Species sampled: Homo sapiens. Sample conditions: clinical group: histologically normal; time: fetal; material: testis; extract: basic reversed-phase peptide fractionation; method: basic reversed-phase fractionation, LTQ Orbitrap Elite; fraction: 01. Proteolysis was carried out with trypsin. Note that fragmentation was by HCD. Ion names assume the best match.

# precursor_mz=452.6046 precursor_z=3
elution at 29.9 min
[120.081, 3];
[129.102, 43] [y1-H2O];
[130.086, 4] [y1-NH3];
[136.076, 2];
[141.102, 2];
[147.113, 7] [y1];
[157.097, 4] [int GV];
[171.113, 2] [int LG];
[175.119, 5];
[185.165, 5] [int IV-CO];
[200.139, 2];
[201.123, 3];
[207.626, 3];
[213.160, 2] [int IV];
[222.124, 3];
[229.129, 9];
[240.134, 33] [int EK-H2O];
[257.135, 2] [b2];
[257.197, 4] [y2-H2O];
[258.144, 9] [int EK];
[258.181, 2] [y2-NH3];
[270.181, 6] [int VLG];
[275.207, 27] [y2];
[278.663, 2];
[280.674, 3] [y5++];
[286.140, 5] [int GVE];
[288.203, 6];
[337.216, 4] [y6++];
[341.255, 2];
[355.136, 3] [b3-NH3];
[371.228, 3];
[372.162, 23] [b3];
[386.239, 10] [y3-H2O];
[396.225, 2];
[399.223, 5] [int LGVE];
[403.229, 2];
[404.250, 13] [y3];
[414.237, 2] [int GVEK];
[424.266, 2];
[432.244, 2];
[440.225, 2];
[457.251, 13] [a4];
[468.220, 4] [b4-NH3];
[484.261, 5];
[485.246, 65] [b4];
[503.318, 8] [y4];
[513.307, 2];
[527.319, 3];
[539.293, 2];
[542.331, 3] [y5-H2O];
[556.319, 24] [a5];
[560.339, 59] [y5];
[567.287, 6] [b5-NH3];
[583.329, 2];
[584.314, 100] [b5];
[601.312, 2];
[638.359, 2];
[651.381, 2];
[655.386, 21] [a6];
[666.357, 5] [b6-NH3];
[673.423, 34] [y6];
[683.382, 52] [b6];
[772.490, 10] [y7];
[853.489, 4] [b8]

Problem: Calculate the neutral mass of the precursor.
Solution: 1354.792 Da = 3 × (m/z − 1.00728).

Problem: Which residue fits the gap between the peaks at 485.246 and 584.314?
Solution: The gap amounts to 99.068; the matching residue is valine (V) at residue mass 99.068.

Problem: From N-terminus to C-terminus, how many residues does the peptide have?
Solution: Length: 12 residues.

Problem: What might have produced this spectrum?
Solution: (+43.01)-GRDIVVLGVEKK
How sure: confident

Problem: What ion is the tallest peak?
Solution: m/z 584.314 is b5: the first 5 residues (GRDIV), charge 1+.